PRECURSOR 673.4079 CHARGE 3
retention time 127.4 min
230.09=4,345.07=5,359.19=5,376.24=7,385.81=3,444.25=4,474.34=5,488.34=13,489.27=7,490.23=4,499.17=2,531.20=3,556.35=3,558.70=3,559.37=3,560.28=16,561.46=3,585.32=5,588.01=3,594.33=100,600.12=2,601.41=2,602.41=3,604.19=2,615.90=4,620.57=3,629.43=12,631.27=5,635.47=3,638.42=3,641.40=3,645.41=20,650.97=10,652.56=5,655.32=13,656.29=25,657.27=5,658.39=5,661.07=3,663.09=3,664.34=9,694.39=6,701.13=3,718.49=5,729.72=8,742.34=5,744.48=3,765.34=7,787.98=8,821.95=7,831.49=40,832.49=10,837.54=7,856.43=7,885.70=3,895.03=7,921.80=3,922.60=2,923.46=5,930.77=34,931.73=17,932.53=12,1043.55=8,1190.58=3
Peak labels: y1 at 376.24, y3 at 560.28, y4 at 631.27, y5 at 718.49, y6 at 831.49, y8 at 1043.55, y10²⁺ at 744.48, y11²⁺ at 787.98, y12²⁺ at 837.54, b1 at 345.07, b2 at 444.25, b3 at 531.20, b5²⁺ at 488.34, b7²⁺ at 594.33, b8²⁺ at 650.97, b9²⁺ at 694.39, b10²⁺ at 729.72, b11²⁺ at 765.34, b12²⁺ at 821.95, y1-NH3 at 359.19, y3 isotope at 561.46, y6 isotope at 832.49
Best hit: [+229.1629]-DVSSK[+229.1629]PDLSAALK[+229.1629]
Estimated confidence: high, 99%
Other possibilities: none
Modified residues: a TMT 6/10/11-plex tag on the N-terminus, a TMT 6/10/11-plex tag on K5 and a TMT 6/10/11-plex tag on K13
Molecular formula: C81[13C]12H159N18[15N]3O27
Error: -0.5 ppm
Intensity explained: 51%
Cleavages seen: 10 of 12
Protein match: Neurofilament light polypeptide (Nefl, P08551)
Cleavage: one end was not made by the enzyme
Stretches of unproven order: S4-K5, P6-D7

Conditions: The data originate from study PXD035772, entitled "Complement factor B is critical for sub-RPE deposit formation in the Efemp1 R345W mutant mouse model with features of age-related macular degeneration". The analysed material came from Mus musculus. The protease used was trypsin. Mass spectrometer Orbitrap Fusion Lumos, fragmentation CID. Fragment tolerance: 0.5 m/z.